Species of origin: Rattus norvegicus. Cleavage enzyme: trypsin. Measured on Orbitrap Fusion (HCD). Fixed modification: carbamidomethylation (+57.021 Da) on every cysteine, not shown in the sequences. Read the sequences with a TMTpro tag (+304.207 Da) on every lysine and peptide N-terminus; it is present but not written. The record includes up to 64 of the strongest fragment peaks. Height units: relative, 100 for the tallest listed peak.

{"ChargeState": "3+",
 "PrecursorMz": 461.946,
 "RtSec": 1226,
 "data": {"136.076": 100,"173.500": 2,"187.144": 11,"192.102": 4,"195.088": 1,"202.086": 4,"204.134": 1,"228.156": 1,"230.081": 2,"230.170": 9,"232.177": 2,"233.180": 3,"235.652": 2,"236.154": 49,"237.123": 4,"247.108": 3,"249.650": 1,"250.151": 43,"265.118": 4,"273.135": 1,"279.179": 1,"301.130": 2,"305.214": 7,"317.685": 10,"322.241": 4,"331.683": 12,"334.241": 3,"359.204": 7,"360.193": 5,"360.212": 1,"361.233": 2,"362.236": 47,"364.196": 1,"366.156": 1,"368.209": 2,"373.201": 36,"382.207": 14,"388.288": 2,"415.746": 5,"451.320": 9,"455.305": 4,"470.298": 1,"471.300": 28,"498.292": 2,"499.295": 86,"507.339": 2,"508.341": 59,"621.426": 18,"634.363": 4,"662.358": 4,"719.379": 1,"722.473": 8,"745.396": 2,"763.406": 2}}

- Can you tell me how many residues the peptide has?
  The peptide is 7 residues long.

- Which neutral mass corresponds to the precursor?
  M = (m/z − 1.00728) × 3 = 1382.816 Da.

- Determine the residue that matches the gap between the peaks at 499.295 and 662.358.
  The gap comes to 163.063. The residue that fits is tyrosine (Y), residue mass 163.063.

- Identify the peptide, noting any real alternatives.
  {"GHYTIGK": "confident"}

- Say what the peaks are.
  m/z 136.076: imm Y
m/z 237.123: int. YT-CO
m/z 247.108: int. YT-H2O
m/z 250.151: b2++
m/z 265.118: int. YT
m/z 273.135: int. HY-CO
m/z 301.130: int. HY
m/z 305.214: cleaved tag
m/z 331.683: b3++
m/z 334.241: a1
m/z 362.236: b1
m/z 373.201: b4-H2O++
m/z 382.207: b4++
m/z 451.320: y1
m/z 471.300: a2
m/z 499.295: b2
m/z 508.341: y2
m/z 621.426: y3
m/z 634.363: a3
m/z 662.358: b3
m/z 722.473: y4
m/z 745.396: b4-H2O
m/z 763.406: b4

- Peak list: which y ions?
  y1, y2, y3 and y4.

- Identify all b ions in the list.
  b1, b2, b3 and b4.

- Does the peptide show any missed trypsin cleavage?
  No site was missed.

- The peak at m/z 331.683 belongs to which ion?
  The peak at m/z 331.683 comes from b3++, that is, the first 3 residues (GHY), charge 2+.